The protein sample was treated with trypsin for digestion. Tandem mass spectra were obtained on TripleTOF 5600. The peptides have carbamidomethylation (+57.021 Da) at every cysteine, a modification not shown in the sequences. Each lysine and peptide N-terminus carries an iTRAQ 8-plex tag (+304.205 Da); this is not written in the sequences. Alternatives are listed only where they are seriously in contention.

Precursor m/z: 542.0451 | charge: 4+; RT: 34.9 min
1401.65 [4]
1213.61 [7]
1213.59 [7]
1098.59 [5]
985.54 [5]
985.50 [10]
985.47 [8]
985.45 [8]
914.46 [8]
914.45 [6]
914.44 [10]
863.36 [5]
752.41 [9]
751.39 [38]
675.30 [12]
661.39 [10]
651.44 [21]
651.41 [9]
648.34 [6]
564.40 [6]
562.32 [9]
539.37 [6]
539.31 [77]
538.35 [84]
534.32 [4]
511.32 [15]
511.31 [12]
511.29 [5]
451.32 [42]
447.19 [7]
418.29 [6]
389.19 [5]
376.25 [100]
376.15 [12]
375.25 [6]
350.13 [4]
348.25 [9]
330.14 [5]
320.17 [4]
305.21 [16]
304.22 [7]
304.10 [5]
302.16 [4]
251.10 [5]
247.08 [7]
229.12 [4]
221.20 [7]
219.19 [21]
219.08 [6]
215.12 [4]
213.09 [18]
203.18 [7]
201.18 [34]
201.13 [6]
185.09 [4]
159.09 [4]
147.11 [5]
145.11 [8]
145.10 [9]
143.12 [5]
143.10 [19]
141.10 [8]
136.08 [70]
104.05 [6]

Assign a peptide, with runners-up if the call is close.
AYPDYALDMGIISK (prob. 99%)

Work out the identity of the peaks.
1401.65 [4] b10
1213.61 [7] b8
1213.59 [7] ?
1098.59 [5] b7
985.54 [5] ?
985.50 [10] b6
985.47 [8] ?
985.45 [8] ?
914.46 [8] ?
914.45 [6] b5
914.44 [10] ?
863.36 [5] ?
752.41 [9] ?
751.39 [38] b4
675.30 [12] int(PDYALD)
661.39 [10] ?
651.44 [21] y3
651.41 [9] ?
648.34 [6] ?
564.40 [6] ?
562.32 [9] ?
539.37 [6] ?
539.31 [77] b2
538.35 [84] y2
534.32 [4] ?
511.32 [15] a2
511.31 [12] ?
511.29 [5] ?
451.32 [42] y1
447.19 [7] int(PDYA)
418.29 [6] ?
389.19 [5] ?
376.25 [100] b1
376.15 [12] int(YPD)
375.25 [6] ?
350.13 [4] ?
348.25 [9] a1
330.14 [5] ?
320.17 [4] ?
305.21 [16] tag ion
304.22 [7] ?
304.10 [5] int(DMG)
302.16 [4] ?
251.10 [5] ?
247.08 [7] int(DM)
229.12 [4] int(LD)
221.20 [7] ?
219.19 [21] ?
219.08 [6] ?
215.12 [4] ?
213.09 [18] int(PD)
203.18 [7] ?
201.18 [34] ?
201.13 [6] ?
185.09 [4] int(PD-CO)
159.09 [4] ?
147.11 [5] ?
145.11 [8] ?
145.10 [9] ?
143.12 [5] ?
143.10 [19] ?
141.10 [8] ?
136.08 [70] imm Y
104.05 [6] imm M

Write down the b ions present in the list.
b1, b2, b4, b5, b6, b7, b8 and b10.

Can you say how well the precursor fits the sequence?
Theoretical m/z 542.0498; mass error -8.6 ppm.

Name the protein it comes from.
Carboxypeptidase (Ahy_A02g007846, A0A445EDI6), residues 272 to 285 (shared; other genes: 1).

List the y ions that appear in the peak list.
y1, y2 and y3.